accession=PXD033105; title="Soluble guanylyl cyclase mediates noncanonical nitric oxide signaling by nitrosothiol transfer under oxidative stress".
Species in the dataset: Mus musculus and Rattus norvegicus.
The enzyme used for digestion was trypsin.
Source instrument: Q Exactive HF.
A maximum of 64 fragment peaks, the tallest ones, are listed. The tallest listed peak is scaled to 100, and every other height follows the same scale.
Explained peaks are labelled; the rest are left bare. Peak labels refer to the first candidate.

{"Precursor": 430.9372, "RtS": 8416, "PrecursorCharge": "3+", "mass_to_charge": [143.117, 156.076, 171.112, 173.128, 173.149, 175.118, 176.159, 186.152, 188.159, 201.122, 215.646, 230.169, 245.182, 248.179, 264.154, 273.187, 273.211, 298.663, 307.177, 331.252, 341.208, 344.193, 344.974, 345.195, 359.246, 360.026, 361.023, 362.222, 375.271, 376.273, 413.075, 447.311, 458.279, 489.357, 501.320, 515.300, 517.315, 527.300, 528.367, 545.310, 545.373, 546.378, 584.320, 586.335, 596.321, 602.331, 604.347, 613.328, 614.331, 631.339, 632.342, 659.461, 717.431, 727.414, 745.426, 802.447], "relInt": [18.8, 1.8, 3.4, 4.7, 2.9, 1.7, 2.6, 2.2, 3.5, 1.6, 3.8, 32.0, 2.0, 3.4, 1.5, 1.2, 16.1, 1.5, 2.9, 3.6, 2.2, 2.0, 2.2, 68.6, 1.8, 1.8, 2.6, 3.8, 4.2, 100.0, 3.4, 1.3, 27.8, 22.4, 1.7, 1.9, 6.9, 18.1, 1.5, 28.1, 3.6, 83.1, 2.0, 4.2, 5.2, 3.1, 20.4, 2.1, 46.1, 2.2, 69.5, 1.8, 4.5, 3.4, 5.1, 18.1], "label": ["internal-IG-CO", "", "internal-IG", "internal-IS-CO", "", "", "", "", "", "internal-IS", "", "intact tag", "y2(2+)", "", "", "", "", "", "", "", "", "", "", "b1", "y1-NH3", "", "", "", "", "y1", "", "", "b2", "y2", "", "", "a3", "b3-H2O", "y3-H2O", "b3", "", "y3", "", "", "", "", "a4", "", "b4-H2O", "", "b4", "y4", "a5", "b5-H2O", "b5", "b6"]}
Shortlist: {"[TMT6plex]-DISSIGLK[TMT6plex]": 0.99}
Chemical formula: C52[13C]8H105N11[15N]2O17 | Monoisotopic mass: 1289.7960 Da | Order taken from the database: none